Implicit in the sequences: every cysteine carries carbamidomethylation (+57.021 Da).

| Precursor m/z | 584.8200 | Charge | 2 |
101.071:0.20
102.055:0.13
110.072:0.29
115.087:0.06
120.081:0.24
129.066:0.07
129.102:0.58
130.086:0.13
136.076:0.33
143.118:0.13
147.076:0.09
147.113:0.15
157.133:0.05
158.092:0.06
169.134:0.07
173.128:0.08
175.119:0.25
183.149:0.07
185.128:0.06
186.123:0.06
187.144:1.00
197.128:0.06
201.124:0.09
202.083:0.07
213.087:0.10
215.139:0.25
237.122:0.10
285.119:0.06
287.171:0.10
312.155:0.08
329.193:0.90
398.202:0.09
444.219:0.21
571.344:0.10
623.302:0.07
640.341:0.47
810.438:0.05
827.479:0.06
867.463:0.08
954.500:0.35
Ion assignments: 158.092 [y1-NH3] | 173.128 [LS-CO internal] | 175.119 [y1] | 187.144 [a2] | 197.128 [b2-H2O] | 201.124 [LS internal] | 202.083 [SGG internal] | 215.139 [b2] | 312.155 [PVN[Deamidated] internal] | 329.193 [y3] | 398.202 [b5-H2O] | 444.219 [y4] | 640.341 [y6] | 810.438 [y8] | 867.463 [y9] | 954.500 [y10]
Possible identities:
* TLSGGIPVN[Deamidated]GPR | 99%
Error: +0.6 ppm | Bond coverage: 7 of 11 | Observed mass: 1167.625 Da | Residues whose order the peaks leave open: T1-L2, G5-I6, P7-V8, G10-P11

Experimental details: Material from Homo sapiens was analysed. The sample: material: peripheral blood mononuclear cells; treatment: inflammatory stimulation; extract: cytoplasmic protein fraction; method: Q Exactive, shotgun LC-MS/MS. Digestion enzyme: trypsin. Fragmented using HCD.